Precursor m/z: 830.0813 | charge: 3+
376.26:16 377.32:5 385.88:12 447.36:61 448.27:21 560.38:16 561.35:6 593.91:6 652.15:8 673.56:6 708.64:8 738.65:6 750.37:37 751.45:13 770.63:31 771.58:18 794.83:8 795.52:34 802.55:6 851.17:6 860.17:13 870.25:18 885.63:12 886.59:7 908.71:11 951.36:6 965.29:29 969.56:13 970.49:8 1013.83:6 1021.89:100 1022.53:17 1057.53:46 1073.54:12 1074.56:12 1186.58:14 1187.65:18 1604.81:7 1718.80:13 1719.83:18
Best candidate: (+229.16)-AC(+57.02)EC(+57.02)PPELC(+57.02)EQDPLIAK(+229.16)
Probability correct: 99%
Could also be: none
Elemental formula: C100[13C]8H176N24[15N]2O34S3; Share of listed intensity explained: 74%; Neutral mass: 2487.222 Da; Residues the ladder does not order: A1-C4, P5-E7, C9-E10
Identified fragments:
m/z 376.26: y1
m/z 377.32: y1 M+1
m/z 385.88: y5^2
m/z 447.36: y2
m/z 448.27: y2 M+1
m/z 560.38: y3
m/z 561.35: y3 M+1
m/z 593.91: b8^2
m/z 652.15: y9^2
m/z 673.56: y4
m/z 708.64: y10^2
m/z 738.65: b10^2
m/z 750.37: b4
m/z 751.45: b4 M+1
m/z 770.63: y5
m/z 771.58: y5 M+1
m/z 802.55: b11^2
m/z 851.17: b12-H2O^2
m/z 860.17: b12^2
m/z 870.25: y13^2
m/z 885.63: y6
m/z 886.59: y6 M+1
m/z 908.71: b13^2
m/z 965.29: b14^2
m/z 1013.83: y7
m/z 1021.89: b15^2
m/z 1073.54: b7
m/z 1186.58: b8
m/z 1718.80: b12

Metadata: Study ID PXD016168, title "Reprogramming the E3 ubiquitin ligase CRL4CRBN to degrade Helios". The sample originates from Homo sapiens. Sample conditions: run type: fraction series; strain: Jurkat; material: cells; health: T-cell acute lymphoblastic leukemia cell line; time: 4 hours; tmt channels: vehicle (DMSO) x3, ALV1 1 µM, ALV2 1 µM; fraction: 12. Digestion enzyme: trypsin. Acquisition: CID on Orbitrap Fusion Lumos. Fragments were measured at unit resolution, so match them within 0.5 m/z.